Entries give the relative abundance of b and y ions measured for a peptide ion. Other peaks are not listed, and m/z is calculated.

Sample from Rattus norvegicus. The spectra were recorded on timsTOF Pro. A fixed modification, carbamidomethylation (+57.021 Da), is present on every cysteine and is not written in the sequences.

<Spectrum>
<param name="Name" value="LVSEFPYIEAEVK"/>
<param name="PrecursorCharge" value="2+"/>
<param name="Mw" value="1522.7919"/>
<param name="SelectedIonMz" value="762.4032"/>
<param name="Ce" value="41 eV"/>
<x>213.160 246.181 300.192 375.224 429.234 446.261 575.304 576.303 673.356 688.388 836.419 851.451 948.504 949.503 1095.572 1224.615 1311.647</x>
<abundance>19.7 26.2 28.3 18.4 25.8 34.8 27.5 21.3 37.3 23.4 17.6 26.2 100.0 43.8 22.5 13.9 35.6</abundance>
<ion>"b2" "y2" "b3" "y3" "b4" "y4" "y5" "b5" "b6" "y6" "b7" "y7" "y8" "b8" "y9" "y10" "y11"</ion>
</Spectrum>

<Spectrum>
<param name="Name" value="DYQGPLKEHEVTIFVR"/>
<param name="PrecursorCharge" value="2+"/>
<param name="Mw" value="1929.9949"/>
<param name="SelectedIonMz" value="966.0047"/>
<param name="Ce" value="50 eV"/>
<x>464.178 635.388 734.456 802.409 931.452 1000.557 1129.600</x>
<abundance>75.0 98.2 100.0 80.4 83.9 55.4 94.6</abundance>
<ion>"b4" "y5" "y6" "b7" "b8" "y8" "y9"</ion>
</Spectrum>

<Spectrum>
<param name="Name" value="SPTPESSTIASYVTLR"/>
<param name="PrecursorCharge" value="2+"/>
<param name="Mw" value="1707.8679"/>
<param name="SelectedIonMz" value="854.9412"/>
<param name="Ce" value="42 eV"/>
<x>286.140 389.251 512.235 599.267 651.382 738.414 787.347 809.452 900.431 922.536 971.468 1023.583 1110.615 1197.647 1326.690 1423.743</x>
<abundance>56.1 56.9 39.0 42.3 100.0 56.9 46.3 52.8 39.8 35.8 17.9 74.0 24.4 20.3 44.7 31.7</abundance>
<ion>"b3" "y3" "b5" "b6" "y5" "y6" "b8" "y7" "b9" "y8" "b10" "y9" "y10" "y11" "y12" "y13"</ion>
</Spectrum>

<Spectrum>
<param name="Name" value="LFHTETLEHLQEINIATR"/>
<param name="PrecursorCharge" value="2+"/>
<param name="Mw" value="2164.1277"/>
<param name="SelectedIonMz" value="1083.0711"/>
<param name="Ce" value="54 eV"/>
<x>460.288 574.331 628.309 687.415 944.516 1057.600</x>
<abundance>100.0 31.0 65.0 62.0 20.0 33.0</abundance>
<ion>"y4" "y5" "b5" "y6" "y8" "y9"</ion>
</Spectrum>

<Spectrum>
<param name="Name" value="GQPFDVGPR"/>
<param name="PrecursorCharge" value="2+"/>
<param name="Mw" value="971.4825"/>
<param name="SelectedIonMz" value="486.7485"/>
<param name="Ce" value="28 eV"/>
<x>329.193 428.262 543.289 690.357 701.325 787.410</x>
<abundance>72.7 74.1 55.2 76.9 25.2 100.0</abundance>
<ion>"y3" "y4" "y5" "y6" "b7" "y7"</ion>
</Spectrum>

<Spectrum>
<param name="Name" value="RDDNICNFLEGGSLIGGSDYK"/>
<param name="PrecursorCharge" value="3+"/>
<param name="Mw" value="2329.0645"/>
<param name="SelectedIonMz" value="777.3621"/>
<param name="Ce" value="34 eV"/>
<x>272.135 310.176 387.664 498.753 518.219 569.257 574.761 614.289 626.278 667.793 739.362 739.820 774.320 852.446 888.363 939.478 996.500 1035.431 1053.521 1182.564</x>
<abundance>69.8 71.8 47.0 100.0 50.3 75.1 28.9 66.5 16.1 58.4 34.9 42.3 24.8 22.8 47.0 21.5 55.7 23.5 14.8 39.6</abundance>
<ion>"b2" "y2" "b6^2" "y10^2" "b8^2" "y5" "b9^2" "b5" "y6" "b11^2" "y7" "b13^2" "b6" "y8" "b7" "y9" "y10" "b8" "y11" "y12"</ion>
</Spectrum>

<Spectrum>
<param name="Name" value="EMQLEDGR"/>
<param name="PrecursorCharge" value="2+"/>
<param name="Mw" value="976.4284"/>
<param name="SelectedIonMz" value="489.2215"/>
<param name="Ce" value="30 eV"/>
<x>232.140 261.090 347.167 476.210 589.294 717.353 848.393</x>
<abundance>23.3 27.9 5.0 63.5 61.6 100.0 15.1</abundance>
<ion>"y2" "b2" "y3" "y4" "y5" "y6" "y7"</ion>
</Spectrum>

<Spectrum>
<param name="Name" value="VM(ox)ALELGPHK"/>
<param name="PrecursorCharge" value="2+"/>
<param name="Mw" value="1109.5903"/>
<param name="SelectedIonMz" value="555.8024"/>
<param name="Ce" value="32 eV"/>
<x>247.111 318.148 381.224 431.232 438.246 551.330 560.275 673.359 680.373 793.457 864.494 1011.529</x>
<abundance>40.4 37.1 37.7 45.0 39.7 100.0 33.8 70.8 63.6 94.7 43.7 34.4</abundance>
<ion>"b2" "b3" "y3" "b4" "y4" "y5" "b5" "b6" "y6" "y7" "y8" "y9"</ion>
</Spectrum>

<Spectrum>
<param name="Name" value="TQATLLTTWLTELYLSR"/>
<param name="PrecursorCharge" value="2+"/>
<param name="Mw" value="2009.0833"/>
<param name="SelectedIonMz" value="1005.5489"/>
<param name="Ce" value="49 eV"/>
<x>538.298 651.382 729.414 780.425 830.462 881.473 994.557 1129.625 1180.636 1382.731 1495.816</x>
<abundance>18.3 55.0 54.2 19.2 31.7 58.3 100.0 43.3 52.5 26.7 36.7</abundance>
<ion>"y4" "y5" "b7" "y6" "b8" "y7" "y8" "b10" "y9" "y11" "y12"</ion>
</Spectrum>

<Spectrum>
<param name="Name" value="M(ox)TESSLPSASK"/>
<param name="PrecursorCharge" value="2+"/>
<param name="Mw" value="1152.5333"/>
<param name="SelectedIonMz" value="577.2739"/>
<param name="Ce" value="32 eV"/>
<x>234.145 249.090 378.133 465.165 489.267 602.351 665.281 689.383 776.415 905.457 920.403 1006.505 1007.435</x>
<abundance>38.3 57.0 51.0 38.3 69.8 84.6 32.2 97.3 63.1 40.9 18.8 100.0 14.1</abundance>
<ion>"y2" "b2" "b3" "b4" "y5" "y6" "b6" "y7" "y8" "y9" "b9" "y10" "b10"</ion>
</Spectrum>

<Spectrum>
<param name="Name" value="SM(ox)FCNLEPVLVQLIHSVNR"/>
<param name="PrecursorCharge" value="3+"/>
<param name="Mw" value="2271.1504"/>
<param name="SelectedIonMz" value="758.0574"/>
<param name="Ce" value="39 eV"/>
<x>382.143 533.312 542.174 612.321 656.217 687.914 725.405 752.436 769.301 808.978 838.489 865.999 898.343 942.971 946.015 966.548 992.505 1019.549 1094.464 1277.769</x>
<abundance>31.6 50.3 31.6 52.6 42.7 51.5 40.9 100.0 43.8 71.9 29.8 36.8 31.0 60.3 26.9 44.4 28.7 7.0 30.4 49.7</abundance>
<ion>"b3" "y9^2" "b4" "y5" "b5" "y12^2" "y6" "y13^2" "b6" "y14^2" "y7" "y15^2" "b7" "b16^2" "y16^2" "y8" "b17^2" "y17^2" "b9" "y11"</ion>
</Spectrum>

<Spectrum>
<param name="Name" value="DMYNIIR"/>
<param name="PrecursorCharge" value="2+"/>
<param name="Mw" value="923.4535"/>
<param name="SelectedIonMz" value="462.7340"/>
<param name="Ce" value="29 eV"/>
<x>401.287 410.138 515.330 678.393 809.434</x>
<abundance>90.0 37.1 100.0 64.3 42.8</abundance>
<ion>"y3" "b3" "y4" "y5" "y6"</ion>
</Spectrum>

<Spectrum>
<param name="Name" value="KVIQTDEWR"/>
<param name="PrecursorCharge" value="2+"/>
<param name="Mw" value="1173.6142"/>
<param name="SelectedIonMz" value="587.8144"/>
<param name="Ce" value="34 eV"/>
<x>228.171 490.241 570.361 685.388 706.315 834.374 947.458 1046.526</x>
<abundance>100.0 45.6 44.0 45.6 42.4 40.0 58.4 43.2</abundance>
<ion>"b2" "y3" "b5" "b6" "y5" "y6" "y7" "y8"</ion>
</Spectrum>